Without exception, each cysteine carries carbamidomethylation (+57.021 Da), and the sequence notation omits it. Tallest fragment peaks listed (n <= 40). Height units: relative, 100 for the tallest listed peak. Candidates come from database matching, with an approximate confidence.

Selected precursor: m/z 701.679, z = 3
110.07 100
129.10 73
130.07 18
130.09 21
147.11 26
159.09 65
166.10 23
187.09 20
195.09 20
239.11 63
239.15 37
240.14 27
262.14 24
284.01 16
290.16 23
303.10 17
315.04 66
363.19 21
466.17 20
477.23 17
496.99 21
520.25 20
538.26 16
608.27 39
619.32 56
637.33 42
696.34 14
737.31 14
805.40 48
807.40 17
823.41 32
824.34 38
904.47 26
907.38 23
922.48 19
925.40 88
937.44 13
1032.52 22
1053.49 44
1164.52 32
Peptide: HTLGEVWVQKTSEMNTDK
Confidence in the match: 99%
Molecular formula: C90H143N25O31S; Calculated monoisotopic mass: 2102.0103 Da; Matched intensity: 70%; Backbone bonds with an ion: 13 of 17; Precursor neutral mass: 2102.015 Da; Residues whose order the peaks leave open: H1-T2, L3-E5, T11-S12
Annotation: 110.07 -> imm. H, 129.10 -> y1-H2O, 130.09 -> y1-NH3, 147.11 -> y1, 159.09 -> imm. W, 239.11 -> b2, 262.14 -> y2, 363.19 -> y3, 477.23 -> y4, 520.25 -> b5-H2O, 538.26 -> b5, 608.27 -> y5, 619.32 -> b6-H2O, 637.33 -> b6, 737.31 -> y6, 805.40 -> b7-H2O, 823.41 -> b7, 904.47 -> b8-H2O, 907.38 -> y8-H2O, 922.48 -> b8, 925.40 -> y8, 1032.52 -> b9-H2O, 1053.49 -> y9, 1164.52 -> y10-NH3

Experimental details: Sample organism: Homo sapiens. The sample was digested using trypsin. Which fragmentation method? HCD.